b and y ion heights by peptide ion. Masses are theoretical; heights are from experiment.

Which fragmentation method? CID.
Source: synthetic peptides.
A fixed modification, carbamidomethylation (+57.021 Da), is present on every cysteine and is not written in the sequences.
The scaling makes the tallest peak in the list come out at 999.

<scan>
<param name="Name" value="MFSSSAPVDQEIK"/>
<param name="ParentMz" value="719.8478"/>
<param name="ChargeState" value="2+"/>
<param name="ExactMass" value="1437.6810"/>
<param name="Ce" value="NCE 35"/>
<mass>1307.648 1292.583 1179.499 1160.579 1073.547 1050.456 986.515 922.398 899.483 828.446 807.371 731.393 708.302 654.328 632.325 611.249 580.793 540.212 537.277 517.298 493.761 453.180 450.245 414.727 389.239 366.148 279.116 260.197</mass>
<ab>10 40 20 260 100 20 170 30 280 999 20 20 50 80 70 200 110 60 20 70 10 10 10 30 30 60 100 20</ab>
<ion>"y12" "b12" "b11" "y11" "y10" "b10" "y9" "b9" "y8" "y7" "b8" "y6" "b7" "y12^2" "y5" "b6" "y11^2" "b5" "y10^2" "y4" "y9^2" "b4" "y8^2" "y7^2" "y3" "b3" "b2" "y2"</ion>
</scan>

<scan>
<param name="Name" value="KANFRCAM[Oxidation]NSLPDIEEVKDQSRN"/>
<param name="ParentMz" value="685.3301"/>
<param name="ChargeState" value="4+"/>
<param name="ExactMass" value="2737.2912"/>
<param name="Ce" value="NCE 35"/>
<mass>1429.692 1309.614 1182.060 1104.528 1061.481 996.469 995.455 975.485 946.935 945.947 882.414 872.429 870.739 869.420 848.420 847.060 846.443 817.893 817.386 815.408 809.046 788.375 777.382 771.892 761.350 760.023 747.374 745.689 715.350 707.990 666.823 664.649 655.311 654.646 631.626 619.279 617.352 609.310 598.769 588.612 581.955 555.253 552.768 543.941 504.252 498.231 488.246 477.235 424.713 423.725 376.194 374.191 325.833</mass>
<ab>39 26 26 39 13 184 13 66 381 26 210 289 999 79 39 486 92 158 26 39 79 39 13 131 473 39 289 158 631 79 53 26 342 13 39 473 26 263 79 39 66 39 53 39 210 39 79 66 66 145 39 53 39</ab>
<ion>"y12" "b11" "b20^2" "y9" "y18^2" "b17^2" "b8" "y8" "b16^2" "y16^2" "b15^2" "y15^2" "y22^3" "b22^3" "b7" "y21^3" "y7" "b14^2" "b21^3" "y14^2" "y20^3" "b20^3" "b6" "y13^2" "b13^2" "y19^3" "y6" "b19^3" "y12^2" "y18^3" "y11^2" "b17^3" "b11^2" "y17^3" "b16^3" "y5" "b5" "y10^2" "b10^2" "b15^3" "y15^3" "b9^2" "y9^2" "y14^3" "y4" "b8^2" "y8^2" "y12^3" "b7^2" "y7^2" "y3" "y6^2" "y8^3"</ion>
</scan>

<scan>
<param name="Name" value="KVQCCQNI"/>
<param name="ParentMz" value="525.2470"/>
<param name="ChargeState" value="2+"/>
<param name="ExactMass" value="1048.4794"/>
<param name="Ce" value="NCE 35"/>
<mass>918.392 822.323 804.349 694.265 676.291 534.234 516.260 459.700 402.678 374.203 356.229 338.649 246.145 228.171</mass>
<ab>120 50 260 220 90 40 290 999 40 30 210 20 90 30</ab>
<ion>"b7" "y6" "b6" "y5" "b5" "y4" "b4" "b7^2" "b6^2" "y3" "b3" "b5^2" "y2" "b2"</ion>
</scan>

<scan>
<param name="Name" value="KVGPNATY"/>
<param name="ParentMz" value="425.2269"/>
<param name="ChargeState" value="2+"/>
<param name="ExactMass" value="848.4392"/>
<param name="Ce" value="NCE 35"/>
<mass>668.373 622.283 567.325 565.262 496.288 382.245 354.166 334.690 285.192 284.166 283.129 228.171 182.081</mass>
<ab>999 210 230 60 60 10 40 160 60 30 200 110 589</ab>
<ion>"b7" "y6" "b6" "y5" "b5" "b4" "y3" "b7^2" "b3" "b6^2" "y2" "b2" "y1"</ion>
</scan>

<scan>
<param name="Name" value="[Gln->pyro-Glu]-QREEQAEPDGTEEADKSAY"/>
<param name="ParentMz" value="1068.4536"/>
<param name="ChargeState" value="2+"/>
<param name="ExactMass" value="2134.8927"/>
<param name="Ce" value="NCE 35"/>
<mass>1796.757 1668.662 1553.635 1482.598 1411.586 1353.555 1282.543 1224.513 1185.491 1123.465 1070.464 1013.442 1012.938 977.917 951.417 942.398 934.887 912.395 854.364 783.352 725.321 654.284 583.272 526.226 468.245 397.183</mass>
<ab>20 150 70 110 20 70 300 30 10 30 10 10 10 120 30 140 30 20 999 40 150 110 30 70 80 10</ab>
<ion>"b16" "b15" "b14" "b13" "y13" "b12" "y12" "b11" "y11" "b10" "y10" "y9" "y18^2" "b18^2" "b8" "b17^2" "y17^2" "y8" "b7" "y7" "b6" "b5" "y5" "b4" "y4" "b3"</ion>
</scan>